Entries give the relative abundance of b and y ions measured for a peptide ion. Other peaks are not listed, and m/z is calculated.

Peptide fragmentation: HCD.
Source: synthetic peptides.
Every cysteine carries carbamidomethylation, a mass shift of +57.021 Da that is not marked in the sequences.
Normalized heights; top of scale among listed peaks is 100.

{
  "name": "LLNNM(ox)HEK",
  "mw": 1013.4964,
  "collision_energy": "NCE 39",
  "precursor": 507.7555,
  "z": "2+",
  "mz_array": [147.113, 227.175, 276.155, 394.671, 413.214, 451.213, 560.250, 674.293, 788.336, 901.420],
  "intensity_array": [64, 40, 22, 16, 84, 17, 14, 45, 100, 17],
  "label": ["y1", "b2", "y2", "y6^2+", "y3", "y7^2+", "y4", "y5", "y6", "y7"]
}

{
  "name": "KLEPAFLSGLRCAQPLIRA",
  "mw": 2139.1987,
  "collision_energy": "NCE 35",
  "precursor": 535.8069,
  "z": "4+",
  "mz_array": [242.186, 246.156, 285.192, 359.240, 371.229, 400.239, 443.755, 468.282, 472.324, 539.319, 542.806, 569.377, 599.348, 627.859, 671.375, 686.387, 686.874, 697.436, 722.392, 727.917, 768.473, 786.422, 799.471, 801.451, 928.503],
  "intensity_array": [2, 2, 17, 10, 9, 1, 1, 3, 9, 28, 2, 76, 6, 32, 100, 53, 3, 2, 11, 20, 2, 5, 7, 4, 1],
  "label": ["b2", "y2", "y5^2+", "y3", "b3", "b7^2+", "b8^2+", "b4", "y4", "b5", "y9^2+", "y5", "y10^2+", "y11^2+", "y12^2+", "b6", "b12^2+", "y6", "b13^2+", "y13^2+", "y7", "b14^2+", "b7", "y14^2+", "y8"]
}

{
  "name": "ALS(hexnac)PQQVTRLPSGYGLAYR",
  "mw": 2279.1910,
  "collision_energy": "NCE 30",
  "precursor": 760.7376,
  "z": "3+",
  "mz_array": [175.119, 185.128, 492.251, 579.325, 677.367, 726.902, 742.388, 790.931, 799.410, 854.960, 886.442, 903.487, 983.495, 1048.542, 1096.579],
  "intensity_array": [13, 24, 7, 7, 23, 26, 3, 48, 3, 21, 9, 100, 27, 7, 10],
  "label": ["y1", "b2", "y9^2+", "y5", "y12^2+", "y13^2+", "y6", "y14^2+", "y7", "y15^2+", "y8", "y16^2+", "y9", "y17^2+", "y10"]
}

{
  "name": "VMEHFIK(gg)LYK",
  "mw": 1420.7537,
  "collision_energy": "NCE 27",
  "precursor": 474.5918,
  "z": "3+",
  "mz_array": [147.113, 231.116, 310.176, 423.260, 497.218, 500.258, 531.808, 596.330, 661.850, 665.398, 757.370, 778.482, 925.551, 1062.609],
  "intensity_array": [6, 4, 9, 6, 2, 2, 26, 30, 100, 12, 2, 8, 12, 2],
  "label": ["y1", "b2", "y2", "y3", "b4", "b7^2+", "y7^2+", "y8^2+", "y9^2+", "y4", "b6", "y5", "y6", "y7"]
}

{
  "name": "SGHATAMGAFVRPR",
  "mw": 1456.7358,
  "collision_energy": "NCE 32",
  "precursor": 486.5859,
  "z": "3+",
  "mz_array": [145.061, 175.119, 272.172, 282.120, 337.708, 353.157, 401.738, 454.204, 467.258, 502.777, 525.242, 527.341, 553.300, 588.819, 674.410, 745.447, 802.468, 933.509],
  "intensity_array": [1, 4, 4, 27, 1, 7, 4, 2, 8, 18, 1, 1, 66, 100, 2, 2, 3, 2],
  "label": ["b2", "y1", "y2", "b3", "y5^2+", "b4", "y7^2+", "b5", "y8^2+", "y9^2+", "b6", "y4", "y10^2+", "y11^2+", "y5", "y6", "y7", "y8"]
}

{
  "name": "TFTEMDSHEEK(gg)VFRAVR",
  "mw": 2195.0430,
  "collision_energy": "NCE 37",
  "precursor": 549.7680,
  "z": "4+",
  "mz_array": [175.119, 249.123, 345.224, 462.253, 491.264, 495.304, 529.606, 559.825, 573.286, 616.300, 624.346, 649.983, 692.876, 736.392, 793.905, 859.426, 923.947, 974.471],
  "intensity_array": [37, 23, 7, 22, 31, 12, 16, 34, 34, 11, 86, 15, 54, 100, 85, 88, 22, 6],
  "label": ["y1", "b2", "y3", "y10^3+", "y11^3+", "y7^2+", "y12^3+", "y8^2+", "y13^3+", "y14^3+", "y9^2+", "y15^3+", "y10^2+", "y11^2+", "y12^2+", "y13^2+", "y14^2+", "y15^2+"]
}

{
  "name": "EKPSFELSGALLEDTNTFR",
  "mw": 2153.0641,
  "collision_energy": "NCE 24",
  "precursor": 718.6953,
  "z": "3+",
  "mz_array": [175.119, 258.145, 322.187, 423.235, 441.701, 488.243, 498.243, 523.761, 537.278, 554.785, 580.303, 589.298, 636.845, 638.326, 662.331, 701.367, 718.873, 753.353, 758.880, 831.425, 882.395, 900.444, 918.457, 948.971, 975.478, 995.479, 1046.515, 1108.563, 1159.599, 1179.600, 1236.622, 1272.683, 1323.654],
  "intensity_array": [5, 3, 6, 6, 2, 3, 13, 15, 11, 4, 17, 3, 5, 20, 2, 6, 13, 58, 3, 4, 100, 1, 3, 6, 5, 52, 34, 10, 34, 2, 2, 5, 2],
  "label": ["y1", "b2", "y2", "y3", "y7^2+", "b9^2+", "y8^2+", "b10^2+", "y4", "y9^2+", "b11^2+", "b5", "b12^2+", "y5", "y12^2+", "b13^2+", "y13^2+", "y6", "b14^2+", "b7", "y7", "y16^2+", "b8", "y17^2+", "b9", "y8", "b10", "y9", "b11", "y10", "y11", "b12", "y12"]
}

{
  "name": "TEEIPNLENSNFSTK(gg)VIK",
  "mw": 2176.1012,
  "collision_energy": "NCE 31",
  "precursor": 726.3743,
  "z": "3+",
  "mz_array": [147.113, 231.098, 260.197, 359.265, 360.140, 473.224, 601.403, 626.338, 684.320, 690.859, 702.451, 747.402, 789.483, 797.404, 804.423, 852.949, 909.491, 926.447, 936.551, 1050.594, 1137.626, 1251.669, 1380.712, 1493.796, 1607.839],
  "intensity_array": [12, 84, 12, 8, 100, 12, 5, 1, 5, 2, 8, 3, 23, 3, 3, 82, 7, 1, 14, 8, 8, 17, 9, 4, 1],
  "label": ["y1", "b2", "y2", "y3", "b3", "b4", "y4", "y10^2+", "b6", "y11^2+", "y5", "y12^2+", "y6", "b7", "y13^2+", "y14^2+", "y15^2+", "b8", "y7", "y8", "y9", "y10", "y11", "y12", "y13"]
}

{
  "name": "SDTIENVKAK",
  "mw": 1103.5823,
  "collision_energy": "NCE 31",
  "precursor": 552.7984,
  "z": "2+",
  "mz_array": [147.113, 203.066, 218.150, 304.114, 346.245, 401.245, 417.198, 445.313, 451.769, 509.282, 559.356, 688.399, 759.352, 801.483, 902.531, 958.484],
  "intensity_array": [36, 38, 20, 47, 16, 8, 2, 6, 36, 12, 28, 100, 4, 36, 28, 7],
  "label": ["y1", "b2", "y2", "b3", "y3", "y7^2+", "b4", "y4", "y8^2+", "y9^2+", "y5", "y6", "b7", "y7", "y8", "b9"]
}

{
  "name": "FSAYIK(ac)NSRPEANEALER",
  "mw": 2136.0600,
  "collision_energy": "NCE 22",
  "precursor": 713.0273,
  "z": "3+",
  "mz_array": [235.108, 306.145, 469.208, 514.754, 555.291, 582.292, 592.805, 636.321, 693.342, 703.857, 752.398, 778.395, 802.405, 834.937, 916.469, 951.987, 995.503, 1028.501, 1109.574],
  "intensity_array": [26, 4, 12, 12, 25, 9, 11, 20, 44, 18, 4, 100, 2, 91, 88, 95, 34, 19, 3],
  "label": ["b2", "b3", "b4", "y9^2+", "b9^2+", "b5", "y10^2+", "y11^2+", "y12^2+", "b12^2+", "b6", "y13^2+", "y7", "y14^2+", "y15^2+", "y16^2+", "y17^2+", "y9", "b9"]
}

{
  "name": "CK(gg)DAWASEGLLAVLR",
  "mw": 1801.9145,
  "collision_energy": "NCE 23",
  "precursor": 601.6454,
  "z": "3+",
  "mz_array": [175.119, 286.200, 288.203, 342.742, 371.253, 387.271, 388.163, 423.682, 435.774, 458.309, 467.198, 479.290, 514.809, 531.719, 560.230, 571.393, 589.240, 616.772, 673.314, 684.477, 708.832, 741.498, 758.367, 775.319, 814.909, 846.356, 870.541, 933.388, 957.573, 1028.610, 1062.431, 1119.452, 1232.536],
  "intensity_array": [6, 9, 14, 4, 2, 35, 7, 22, 5, 99, 15, 15, 5, 16, 50, 100, 4, 47, 27, 23, 15, 90, 4, 17, 2, 39, 21, 12, 26, 3, 4, 25, 11],
  "label": ["y1", "y5^2+", "y2", "y6^2+", "y7^2+", "y3", "b5^2+", "b6^2+", "y8^2+", "y4", "b7^2+", "y9^2+", "y10^2+", "b8^2+", "b9^2+", "y5", "b4", "b10^2+", "b11^2+", "y6", "b12^2+", "y7", "b13^2+", "b5", "b14^2+", "b6", "y8", "b7", "y9", "y10", "b8", "b9", "b10"]
}

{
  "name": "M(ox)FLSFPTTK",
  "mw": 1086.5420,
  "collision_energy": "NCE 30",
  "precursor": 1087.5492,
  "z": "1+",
  "mz_array": [147.113, 248.160, 295.111, 349.208, 408.195, 446.261, 495.227, 593.329, 642.296, 680.361, 793.445, 940.514],
  "intensity_array": [2, 11, 16, 4, 26, 100, 7, 20, 2, 15, 7, 2],
  "label": ["y1", "y2", "b2", "y3", "b3", "y4", "b4", "y5", "b5", "y6", "y7", "y8"]
}

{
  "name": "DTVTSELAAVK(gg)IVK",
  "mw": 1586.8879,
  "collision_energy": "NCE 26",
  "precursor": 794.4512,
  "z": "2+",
  "mz_array": [147.113, 217.082, 246.181, 316.150, 359.265, 417.198, 504.230, 542.840, 586.356, 601.403, 633.273, 636.880, 671.864, 686.414, 700.472, 736.938, 746.357, 771.509, 817.394, 842.546, 888.431, 955.630, 987.499, 1084.672, 1171.704, 1229.637, 1272.752, 1342.721, 1371.821, 1441.790],
  "intensity_array": [12, 15, 11, 18, 13, 34, 3, 2, 5, 33, 15, 26, 2, 19, 29, 3, 16, 66, 14, 100, 15, 66, 13, 42, 66, 3, 64, 3, 4, 4],
  "label": ["y1", "b2", "y2", "b3", "y3", "b4", "b5", "y9^2+", "y10^2+", "y4", "b6", "y11^2+", "b12^2+", "y12^2+", "y5", "y13^2+", "b7", "y6", "b8", "y7", "b9", "y8", "b10", "y9", "y10", "b11", "y11", "b12", "y12", "b13"]
}

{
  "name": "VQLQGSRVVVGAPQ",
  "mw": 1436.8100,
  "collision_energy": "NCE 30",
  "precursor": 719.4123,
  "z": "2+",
  "mz_array": [147.076, 228.134, 244.129, 315.166, 341.218, 372.188, 434.754, 471.256, 484.288, 562.333, 769.432, 868.500, 967.568, 969.548, 1066.637, 1097.606, 1123.658, 1194.695, 1210.690],
  "intensity_array": [8, 12, 100, 3, 3, 2, 2, 2, 2, 2, 1, 2, 8, 5, 10, 4, 4, 40, 7],
  "label": ["y1", "b2", "y2", "y3", "b3", "y4", "b8^2+", "y5", "b9^2+", "b11^2+", "b7", "b8", "b9", "y10", "b10", "y11", "b11", "b12", "y12"]
}